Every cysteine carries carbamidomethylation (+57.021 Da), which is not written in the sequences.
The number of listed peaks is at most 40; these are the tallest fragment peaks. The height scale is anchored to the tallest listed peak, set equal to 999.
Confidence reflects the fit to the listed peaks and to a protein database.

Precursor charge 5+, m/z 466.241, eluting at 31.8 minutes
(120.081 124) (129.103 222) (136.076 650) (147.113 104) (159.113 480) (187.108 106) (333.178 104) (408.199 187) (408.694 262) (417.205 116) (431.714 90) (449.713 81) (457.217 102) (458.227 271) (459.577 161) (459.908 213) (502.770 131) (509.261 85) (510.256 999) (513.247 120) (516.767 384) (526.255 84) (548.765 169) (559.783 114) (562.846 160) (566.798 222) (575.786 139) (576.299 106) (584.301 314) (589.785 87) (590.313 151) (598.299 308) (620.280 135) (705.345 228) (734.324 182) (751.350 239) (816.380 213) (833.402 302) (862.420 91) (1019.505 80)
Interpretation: NREGYNKAVYISVQDKEGEK (very high)
Elemental formula: C100H159N29O35
Share of listed intensity explained: 73%
Protein's organism: Homo sapiens
Order not fixed by the main ion series: N1-G4, A8-V9, S12-V13, K16-E17, G18-E19
Peak annotations:
147.113  y1+
333.178  y3+
590.313  y5+
705.345  y6+
833.402  y7+
417.205  y7++
1019.505  y9+
510.256  y9++
566.798  y10++
457.217  b4+
620.280  b5+
734.324  b6+
862.420  b7+
431.714  b7++
516.767  b9++
598.299  b10++
129.103  y1-H2O+
816.380  y7-NH3+
408.199  y7-H2O++
408.694  y7-NH3++
458.227  b8-H2O++
589.785  b10-NH3++
159.113  int(SV-CO)
187.108  int(SV)
136.076  immonium Y

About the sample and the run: Organism(s): Homo sapiens. The peptides come from proteins digested with trypsin. The peptide ions were fragmented by HCD.